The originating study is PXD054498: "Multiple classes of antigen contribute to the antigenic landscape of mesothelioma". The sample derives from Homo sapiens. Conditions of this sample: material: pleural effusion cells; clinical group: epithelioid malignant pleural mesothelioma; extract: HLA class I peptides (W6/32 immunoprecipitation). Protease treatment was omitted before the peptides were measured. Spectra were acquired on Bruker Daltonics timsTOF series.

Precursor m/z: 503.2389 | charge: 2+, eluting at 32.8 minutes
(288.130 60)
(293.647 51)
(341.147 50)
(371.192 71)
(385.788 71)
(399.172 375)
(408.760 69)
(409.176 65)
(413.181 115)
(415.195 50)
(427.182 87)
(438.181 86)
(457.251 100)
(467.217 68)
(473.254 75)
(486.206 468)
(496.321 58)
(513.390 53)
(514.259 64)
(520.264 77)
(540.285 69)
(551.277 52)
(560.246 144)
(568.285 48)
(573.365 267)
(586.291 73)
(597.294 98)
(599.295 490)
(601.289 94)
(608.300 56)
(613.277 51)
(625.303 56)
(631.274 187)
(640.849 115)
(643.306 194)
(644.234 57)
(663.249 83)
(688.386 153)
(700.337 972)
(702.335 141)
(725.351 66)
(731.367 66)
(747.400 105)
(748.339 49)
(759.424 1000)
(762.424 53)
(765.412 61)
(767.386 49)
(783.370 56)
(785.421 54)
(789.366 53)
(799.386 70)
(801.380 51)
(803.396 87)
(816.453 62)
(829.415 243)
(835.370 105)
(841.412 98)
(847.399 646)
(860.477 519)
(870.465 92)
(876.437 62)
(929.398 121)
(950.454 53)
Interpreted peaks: b3-H2O = 288.13 | y3 = 399.17 | y7-H2O²⁺ = 415.20 | y4 = 486.21 | b5 = 520.26 | y5 = 599.30 | y6 = 700.34 | b8-H2O = 783.37 | b8 = 801.38 | y7 = 847.40
Candidates, best first:
1. GTFTLSHGW - 99%
Molecular formula: C47H64N12O13 | Calculated mass: 1004.4716 Da | Share of listed intensity explained: 35% | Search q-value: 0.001 | From protein: Complement C2 (C2, P06681) | Protein's organism: Homo sapiens | Observed mass: 1004.463 Da | Order not shown by the fragments: G1-T2, H7-G8